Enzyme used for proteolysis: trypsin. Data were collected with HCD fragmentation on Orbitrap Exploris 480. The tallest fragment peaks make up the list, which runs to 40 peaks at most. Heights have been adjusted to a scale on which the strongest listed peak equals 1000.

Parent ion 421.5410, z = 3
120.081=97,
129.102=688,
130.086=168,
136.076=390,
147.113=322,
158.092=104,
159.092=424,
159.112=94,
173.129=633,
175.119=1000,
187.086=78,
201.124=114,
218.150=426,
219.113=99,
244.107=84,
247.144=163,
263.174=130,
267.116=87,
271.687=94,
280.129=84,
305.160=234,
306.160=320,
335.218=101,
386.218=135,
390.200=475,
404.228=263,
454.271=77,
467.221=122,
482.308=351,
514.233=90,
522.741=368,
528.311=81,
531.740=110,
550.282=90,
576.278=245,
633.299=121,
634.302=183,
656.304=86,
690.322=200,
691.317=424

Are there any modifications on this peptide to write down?
Modifications to report: none.

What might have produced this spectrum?
SLENKDGEGWK [high]

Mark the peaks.
129.102 y1-H2O, 130.086 y1-NH3, 147.113 y1, 159.092 immonium W, 173.129 a2, 201.124 b2, 280.129 y5-NH3++, 467.221 y8++, 522.741 y9-H2O++, 531.740 y9++, 576.278 y5, 691.317 y6

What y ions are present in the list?
y1, y5, y6, y8 and y9.